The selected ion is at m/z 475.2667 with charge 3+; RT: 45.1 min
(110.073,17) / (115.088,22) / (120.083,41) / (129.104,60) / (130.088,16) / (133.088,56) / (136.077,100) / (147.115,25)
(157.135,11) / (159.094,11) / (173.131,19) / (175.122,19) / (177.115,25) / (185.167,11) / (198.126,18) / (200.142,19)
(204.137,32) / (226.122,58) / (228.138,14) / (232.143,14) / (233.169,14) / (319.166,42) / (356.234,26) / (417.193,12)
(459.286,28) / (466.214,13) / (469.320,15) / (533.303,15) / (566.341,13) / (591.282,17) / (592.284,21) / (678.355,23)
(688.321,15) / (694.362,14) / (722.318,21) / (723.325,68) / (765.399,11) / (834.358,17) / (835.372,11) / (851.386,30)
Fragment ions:
147.115  y_1 +K
204.137  y_2 +G
678.355  y_6
356.234  b_3 +KNI
469.320  b_4 +L
129.104  y_1-H2O
130.088  y_1-NH3
226.122  b_2-NH3
566.341  b_5-NH3
136.077  imm Y
Candidate: KNILNYYTIN[Ammonia-loss]GK
Probability correct: 0.30
Not ruled out: KNILN[Ammonia-loss]YYTINGK [0.05]
The site of the modification is ambiguous.
Precursor neutral mass: 1422.778 Da

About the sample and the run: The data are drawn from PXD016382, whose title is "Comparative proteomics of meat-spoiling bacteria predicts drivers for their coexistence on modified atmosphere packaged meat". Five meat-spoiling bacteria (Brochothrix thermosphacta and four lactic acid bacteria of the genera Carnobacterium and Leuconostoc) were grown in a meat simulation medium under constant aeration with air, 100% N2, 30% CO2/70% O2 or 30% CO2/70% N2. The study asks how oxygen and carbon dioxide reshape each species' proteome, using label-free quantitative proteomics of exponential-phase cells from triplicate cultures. Proteolysis: trypsin. The fragmentation method was HCD, and the measurements were made on Q Exactive HF-X.